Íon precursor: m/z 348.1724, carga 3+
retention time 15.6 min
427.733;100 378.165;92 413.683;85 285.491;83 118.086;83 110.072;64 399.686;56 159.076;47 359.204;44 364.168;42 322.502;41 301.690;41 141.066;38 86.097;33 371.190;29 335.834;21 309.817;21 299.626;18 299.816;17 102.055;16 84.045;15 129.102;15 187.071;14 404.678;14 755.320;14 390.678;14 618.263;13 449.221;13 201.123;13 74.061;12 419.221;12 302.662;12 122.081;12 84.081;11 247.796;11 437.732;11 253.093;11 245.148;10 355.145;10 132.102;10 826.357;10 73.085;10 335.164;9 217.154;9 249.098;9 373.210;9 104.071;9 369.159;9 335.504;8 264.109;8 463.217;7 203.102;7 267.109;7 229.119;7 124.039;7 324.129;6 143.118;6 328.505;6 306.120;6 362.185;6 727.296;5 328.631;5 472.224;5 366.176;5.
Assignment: VEHHDHAVV 99%
Modified residues: none
Precursor error: -3.7 ppm
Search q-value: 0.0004
Protein match: Apoptosis-inducing factor 1, mitochondrial (AIFM1, O95831)
Location: 452-460
Organism: Homo sapiens
Precursor neutral mass: 1041.495 Da
Labelled peaks:
118.086 y1+
217.154 y2+
472.224 y8++
229.119 b2+
366.176 b3+
618.263 b5+
755.320 b6+
378.165 b6++
826.357 b7+
413.683 b7++
463.217 b8++
369.159 b6-H2O++
404.678 b7-H2O++
201.123 a2+
324.129 internal DHA
84.045 imm. E-H2O
102.055 imm. E
110.072 imm. H

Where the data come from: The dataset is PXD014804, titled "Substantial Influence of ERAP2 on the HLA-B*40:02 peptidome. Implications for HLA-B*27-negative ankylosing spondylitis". This sample is of Homo sapiens origin. The sample: strain: HMy2.C1R transfected with HLA-B*40:02; material: B lymphoblastoid cells; extract: HLA class I-bound peptides (W6/32 immunoaffinity, acid elution). Was there a digestion step? No, the peptides were measured without protease treatment. The fragmentation method was HCD, and the measurements were made on Q Exactive.